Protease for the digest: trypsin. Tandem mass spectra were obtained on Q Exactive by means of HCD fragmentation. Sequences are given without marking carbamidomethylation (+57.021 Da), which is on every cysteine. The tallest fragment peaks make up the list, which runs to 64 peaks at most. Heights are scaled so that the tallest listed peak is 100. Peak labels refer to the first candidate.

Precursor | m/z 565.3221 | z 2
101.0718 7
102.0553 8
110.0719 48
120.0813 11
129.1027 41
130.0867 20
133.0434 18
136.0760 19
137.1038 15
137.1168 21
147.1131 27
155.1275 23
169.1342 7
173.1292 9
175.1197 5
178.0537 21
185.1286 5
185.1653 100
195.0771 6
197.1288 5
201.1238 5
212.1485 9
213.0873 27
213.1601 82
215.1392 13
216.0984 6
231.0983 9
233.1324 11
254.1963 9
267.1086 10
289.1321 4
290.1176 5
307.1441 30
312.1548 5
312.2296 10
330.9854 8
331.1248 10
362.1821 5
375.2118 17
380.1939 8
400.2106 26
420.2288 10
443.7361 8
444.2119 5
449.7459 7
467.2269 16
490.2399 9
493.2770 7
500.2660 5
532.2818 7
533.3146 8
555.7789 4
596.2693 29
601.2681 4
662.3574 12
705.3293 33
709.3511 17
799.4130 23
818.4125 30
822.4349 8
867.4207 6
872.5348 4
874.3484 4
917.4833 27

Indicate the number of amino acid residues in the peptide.
10 amino acid residues.

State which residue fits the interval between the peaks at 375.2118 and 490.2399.
The gap equals 115.0281 and corresponds to aspartate (D), which has a residue mass of 115.0269.

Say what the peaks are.
101.0718 -> Imm-Q, 136.0760 -> Imm-Y, 137.1168 -> y1-H2O, 155.1275 -> y1, 185.1653 -> a2, 212.1485 -> y2, 213.1601 -> b2, 312.2296 -> b3, 331.1248 -> internal SQD, 375.2118 -> y3, 444.2119 -> internal LSQD, 490.2399 -> y4, 601.2681 -> y5-NH3, 705.3293 -> y6, 818.4125 -> y7, 917.4833 -> y8

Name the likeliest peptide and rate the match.
VLVLSQDYGK[Label:13C(6)15N(2)]
Confidence: very high, 99%
Runners-up: none in contention

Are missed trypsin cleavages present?
It has none.

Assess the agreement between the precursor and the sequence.
From the calculated m/z, 565.3208, an error of +2.3 ppm follows.